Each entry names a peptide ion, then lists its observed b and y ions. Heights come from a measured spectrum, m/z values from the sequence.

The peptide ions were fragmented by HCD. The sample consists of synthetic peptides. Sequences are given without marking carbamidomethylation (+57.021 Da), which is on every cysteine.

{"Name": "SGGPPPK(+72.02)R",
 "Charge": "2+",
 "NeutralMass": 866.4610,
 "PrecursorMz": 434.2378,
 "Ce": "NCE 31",
 "ms2": [[145.061, 16, "b2"], [175.119, 29, "y1"], [202.082, 11, "b3"], [285.174, 12, "y4 2+"], [299.135, 8, "b4"], [333.700, 81, "y5 2+"], [362.211, 6, "y6 2+"], [375.235, 1, "y2"], [390.722, 2, "y7 2+"], [396.188, 1, "b5"], [472.288, 23, "y3"], [569.341, 100, "y4"], [666.393, 18, "y5"], [693.357, 1, "b7"], [723.415, 5, "y6"], [780.436, 4, "y7"]]}

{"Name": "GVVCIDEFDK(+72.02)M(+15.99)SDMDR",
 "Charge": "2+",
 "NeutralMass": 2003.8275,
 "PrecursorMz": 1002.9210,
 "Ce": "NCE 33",
 "ms2": [[157.097, 56, "b2"], [175.119, 77, "y1"], [256.166, 62, "b3"], [290.146, 22, "y2"], [421.186, 67, "y3"], [536.213, 26, "y4"], [623.245, 49, "y5"], [770.281, 35, "y6"], [970.397, 50, "y7"], [1085.424, 60, "y8"], [1232.492, 56, "y9"], [1361.535, 34, "y10"], [1476.562, 100, "y11"], [1584.656, 12, "b13"], [1589.646, 24, "y12"]]}

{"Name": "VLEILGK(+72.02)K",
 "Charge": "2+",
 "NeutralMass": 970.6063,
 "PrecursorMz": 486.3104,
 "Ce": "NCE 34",
 "ms2": [[147.113, 22, "y1"], [213.160, 63, "b2"], [259.171, 4, "y4 2+"], [342.202, 20, "b3"], [347.229, 30, "y2"], [404.250, 77, "y3"], [517.334, 70, "y4"], [630.419, 48, "y5"], [759.461, 100, "y6"], [872.545, 33, "y7"]]}

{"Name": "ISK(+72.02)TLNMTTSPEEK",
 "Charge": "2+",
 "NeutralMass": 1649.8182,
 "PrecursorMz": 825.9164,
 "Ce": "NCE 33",
 "ms2": [[147.113, 10, "y1"], [201.123, 8, "b2"], [276.155, 22, "y2"], [401.239, 9, "b3"], [405.198, 5, "y3"], [502.251, 100, "y4"], [502.287, 12, "b4"], [589.283, 37, "y5"], [690.330, 27, "y6"], [791.378, 53, "y7"], [860.455, 3, "b7"], [922.419, 38, "y8"], [1036.462, 55, "y9"], [1149.546, 46, "y10"], [1250.593, 69, "y11"], [1450.709, 6, "y12"], [1537.741, 7, "y13"]]}

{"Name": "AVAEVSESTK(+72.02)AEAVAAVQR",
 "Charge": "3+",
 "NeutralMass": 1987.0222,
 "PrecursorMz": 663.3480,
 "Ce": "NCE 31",
 "ms2": [[171.113, 66, "b2"], [175.119, 64, "y1"], [242.150, 22, "b3"], [303.178, 8, "y2"], [371.193, 53, "b4"], [402.246, 77, "y3"], [422.238, 5, "y8 2+"], [470.261, 27, "b5"], [473.283, 77, "y4"], [544.320, 100, "y5"], [643.389, 57, "y6"], [651.854, 7, "y12 2+"], [686.336, 35, "b7"], [714.426, 55, "y7"], [773.368, 4, "b8"], [843.468, 46, "y8"], [909.466, 87, "y17 2+"], [914.505, 57, "y9"], [1074.531, 3, "b10"], [1114.621, 4, "y10"], [1145.568, 5, "b11"], [1302.701, 4, "y12"]]}

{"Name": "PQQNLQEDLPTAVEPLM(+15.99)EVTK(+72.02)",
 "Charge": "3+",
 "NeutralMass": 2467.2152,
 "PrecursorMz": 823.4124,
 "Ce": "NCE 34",
 "ms2": [[110.071, 43, "y1 2+"], [226.119, 4, "b2"], [354.177, 6, "b3"], [602.810, 30, "y10 2+"], [701.860, 7, "y12 2+"], [808.412, 8, "y6"], [953.432, 12, "b8"], [1058.030, 40, "y18 2+"], [1066.516, 4, "b9"], [1204.613, 100, "y10"], [1305.661, 10, "y11"], [1402.713, 77, "y12"]]}